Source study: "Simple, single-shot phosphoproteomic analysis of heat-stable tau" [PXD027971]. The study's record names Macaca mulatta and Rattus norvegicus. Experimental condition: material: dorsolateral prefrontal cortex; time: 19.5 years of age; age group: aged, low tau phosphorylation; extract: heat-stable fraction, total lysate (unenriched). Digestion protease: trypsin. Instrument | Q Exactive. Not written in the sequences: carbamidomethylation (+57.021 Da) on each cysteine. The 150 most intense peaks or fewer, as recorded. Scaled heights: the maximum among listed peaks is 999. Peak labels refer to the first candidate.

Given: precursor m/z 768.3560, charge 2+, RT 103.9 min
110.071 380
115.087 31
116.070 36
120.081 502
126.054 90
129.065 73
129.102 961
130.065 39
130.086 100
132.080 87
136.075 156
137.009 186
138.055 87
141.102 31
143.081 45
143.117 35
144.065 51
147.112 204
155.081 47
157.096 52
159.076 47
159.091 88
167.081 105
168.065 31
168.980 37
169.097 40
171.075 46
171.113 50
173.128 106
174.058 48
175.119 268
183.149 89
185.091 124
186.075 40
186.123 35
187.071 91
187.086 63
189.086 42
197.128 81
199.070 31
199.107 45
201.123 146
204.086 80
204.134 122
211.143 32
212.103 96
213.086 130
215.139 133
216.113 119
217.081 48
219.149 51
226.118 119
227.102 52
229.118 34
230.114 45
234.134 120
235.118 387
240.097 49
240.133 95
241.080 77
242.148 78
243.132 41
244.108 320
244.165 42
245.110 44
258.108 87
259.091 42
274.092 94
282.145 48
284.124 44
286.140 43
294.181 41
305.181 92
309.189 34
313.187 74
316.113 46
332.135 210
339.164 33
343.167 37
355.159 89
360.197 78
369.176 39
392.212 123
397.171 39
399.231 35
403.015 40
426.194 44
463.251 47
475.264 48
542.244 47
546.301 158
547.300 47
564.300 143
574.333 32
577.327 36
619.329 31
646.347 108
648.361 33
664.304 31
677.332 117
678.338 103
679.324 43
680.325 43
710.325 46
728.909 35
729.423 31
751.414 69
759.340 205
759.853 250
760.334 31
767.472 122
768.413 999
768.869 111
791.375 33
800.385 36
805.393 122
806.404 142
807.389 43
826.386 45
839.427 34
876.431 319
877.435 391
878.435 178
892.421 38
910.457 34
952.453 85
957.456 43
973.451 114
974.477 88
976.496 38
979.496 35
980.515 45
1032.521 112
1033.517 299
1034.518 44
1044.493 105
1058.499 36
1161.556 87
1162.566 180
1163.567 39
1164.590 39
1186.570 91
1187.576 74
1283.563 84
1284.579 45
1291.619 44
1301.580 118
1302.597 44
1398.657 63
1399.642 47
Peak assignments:
  147.112 y1
  204.134 y2
  305.181 y3
  392.212 y4
  463.251 y5
  564.300 y6
  679.324 y7
  826.386 y8
  973.451 y9
  1044.493 y10
  1186.570 y12
  1398.657 y14
  235.118 b2
  710.325 b7
  129.102 y1-H2O
  130.086 y1-NH3
  186.123 y2-H2O
  332.135 b3-H2O
  759.853 precursor-NH3++
  258.108 internal DAA
  284.124 internal PDA
  355.159 internal PDAA
  426.194 internal PDAAA
  110.071 imm(H)
  120.081 imm(F)
  1187.576 y12 M+1
What it could be:
* HPDAAAFFDTASTGK: 90%
Modifications: none; Chemical formula: C68H98N18O23; Calculated mass: 1534.7052 Da; Explained intensity: 29%; Neutral mass: 1534.697 Da; Order taken from the database: none